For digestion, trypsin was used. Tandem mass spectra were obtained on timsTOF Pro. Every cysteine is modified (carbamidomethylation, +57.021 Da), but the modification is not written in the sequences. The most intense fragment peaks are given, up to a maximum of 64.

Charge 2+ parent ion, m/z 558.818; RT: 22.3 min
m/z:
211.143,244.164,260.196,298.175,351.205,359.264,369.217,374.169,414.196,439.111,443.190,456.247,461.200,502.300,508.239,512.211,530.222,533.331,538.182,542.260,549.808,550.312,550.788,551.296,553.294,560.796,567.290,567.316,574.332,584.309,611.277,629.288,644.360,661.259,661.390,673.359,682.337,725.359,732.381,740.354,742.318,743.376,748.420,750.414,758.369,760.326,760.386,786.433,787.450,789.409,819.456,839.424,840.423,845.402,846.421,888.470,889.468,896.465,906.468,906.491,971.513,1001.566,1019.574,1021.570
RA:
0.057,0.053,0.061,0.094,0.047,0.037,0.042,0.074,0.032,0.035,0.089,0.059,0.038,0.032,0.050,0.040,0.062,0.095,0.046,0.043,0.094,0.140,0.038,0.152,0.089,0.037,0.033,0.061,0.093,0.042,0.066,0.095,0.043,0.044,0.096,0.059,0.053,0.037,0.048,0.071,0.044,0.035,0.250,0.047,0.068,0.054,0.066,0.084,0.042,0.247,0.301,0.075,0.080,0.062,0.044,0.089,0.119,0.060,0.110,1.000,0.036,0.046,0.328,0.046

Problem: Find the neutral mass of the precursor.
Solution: Using (m/z − 1.00728) × 2, the mass is 1115.621 Da.

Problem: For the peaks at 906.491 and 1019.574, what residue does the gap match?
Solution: The two peaks differ by 113.083; this matches leucine or isoleucine (L/I), residue mass 113.084.

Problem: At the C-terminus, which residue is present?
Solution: Lysine (K)

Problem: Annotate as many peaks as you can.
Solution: 211.143 b2; 260.196 y2; 298.175 b3; 351.205 b4-H2O; 359.264 y3; 369.217 b4; 374.169 int SASQ; 456.247 b5; 533.331 y5; 549.808 precursor-H2O++; 550.312 precursor-NH3++; 584.309 b6; 644.360 y6-NH3; 661.390 y6; 740.354 b8-H2O; 748.420 y7; 758.369 b8; 819.456 y8; 839.424 b9-H2O; 840.423 b9-NH3; 888.470 y9-H2O; 889.468 y9-NH3; 906.491 y9; 1001.566 y10-H2O; 1019.574 y10

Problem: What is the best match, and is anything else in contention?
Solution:
- PLSASQSSVIK | 99%